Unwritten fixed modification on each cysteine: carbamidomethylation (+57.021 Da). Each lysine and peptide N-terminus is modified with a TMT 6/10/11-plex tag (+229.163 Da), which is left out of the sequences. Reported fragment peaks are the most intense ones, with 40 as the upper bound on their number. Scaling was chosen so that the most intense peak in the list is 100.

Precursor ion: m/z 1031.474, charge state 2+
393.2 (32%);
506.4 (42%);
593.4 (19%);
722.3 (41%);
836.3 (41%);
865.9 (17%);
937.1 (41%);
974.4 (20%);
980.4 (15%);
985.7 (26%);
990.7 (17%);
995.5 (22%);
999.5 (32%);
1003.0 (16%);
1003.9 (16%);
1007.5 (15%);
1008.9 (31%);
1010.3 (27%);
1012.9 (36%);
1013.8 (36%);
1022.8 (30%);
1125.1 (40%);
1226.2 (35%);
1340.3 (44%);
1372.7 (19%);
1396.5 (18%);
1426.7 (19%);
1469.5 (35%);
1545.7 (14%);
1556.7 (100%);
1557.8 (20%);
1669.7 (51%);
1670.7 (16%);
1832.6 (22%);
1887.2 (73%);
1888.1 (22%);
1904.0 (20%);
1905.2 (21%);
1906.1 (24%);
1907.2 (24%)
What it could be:
* YISENCETSTMNIDR, probability 99%
Modified residues: only the fixed ones; Chemical formula: C81[13C]4H137N22[15N]O32S2; Monoisotopic mass: 2060.9346 Da; Explained intensity: 46%; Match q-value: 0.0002; Protein match: Histone-lysine N-methyltransferase EHMT2 (EHMT2, Q96KQ7); Residues: 952-966; Protein's organism: Homo sapiens; Order taken from the database: C6-E7, T8-M11, N12-R15
Marked peaks:
1556.7	y_13
1669.7	y_14
1340.3	y_11
506.4	b_2
937.1	y_8
722.3	b_4
836.3	y_7 or b_5
1226.2	y_10
1469.5	y_12
393.2	b_1
1557.8	y_13 13C
593.4	b_3
1396.5	b_10-H2O
1670.7	y_14 13C
1545.7	b_11

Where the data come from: The material is from Homo sapiens. Recorded for this sample: run type: fraction series; material: hiPSC-derived pancreatic endocrine cells and adult pancreatic islets (mixed in TMT pool); extract: basic pH reversed-phase peptide fraction. Digestion protease: trypsin. Tandem mass spectra were obtained on Orbitrap Fusion by means of CID fragmentation. The fragment scans are low resolution (about ±0.5 m/z).